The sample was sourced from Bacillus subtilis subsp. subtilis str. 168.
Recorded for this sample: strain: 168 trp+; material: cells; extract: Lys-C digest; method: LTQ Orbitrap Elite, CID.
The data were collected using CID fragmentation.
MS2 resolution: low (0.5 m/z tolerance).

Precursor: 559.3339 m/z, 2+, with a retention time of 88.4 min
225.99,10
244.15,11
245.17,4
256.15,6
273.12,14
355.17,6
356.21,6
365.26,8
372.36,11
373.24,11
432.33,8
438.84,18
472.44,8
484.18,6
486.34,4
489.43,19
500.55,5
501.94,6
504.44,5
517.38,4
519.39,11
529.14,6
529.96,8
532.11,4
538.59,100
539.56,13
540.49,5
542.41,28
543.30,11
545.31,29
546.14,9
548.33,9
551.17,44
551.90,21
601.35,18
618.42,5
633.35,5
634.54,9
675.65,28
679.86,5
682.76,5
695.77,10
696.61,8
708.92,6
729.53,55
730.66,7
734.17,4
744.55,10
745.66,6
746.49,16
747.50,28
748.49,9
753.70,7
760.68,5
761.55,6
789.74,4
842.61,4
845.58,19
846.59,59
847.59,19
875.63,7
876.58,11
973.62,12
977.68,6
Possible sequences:
1. [+43.0058]-TKVIEFLPK (0.80)
2. TK[+43.0058]VIEFLPK (0.05)
The site of the modification is ambiguous.
Species: Bacillus subtilis | Observed mass: 1116.653 Da
Fragment assignments for the leading candidate: y2 (244.15); b2-17 (256.15); b2 (273.12); b3-17 (355.17); y4 (504.44); p-17(2+) (551.17); y5 (633.35); y6 (746.49); b6 (761.55); y7 (845.58); y8 (973.62)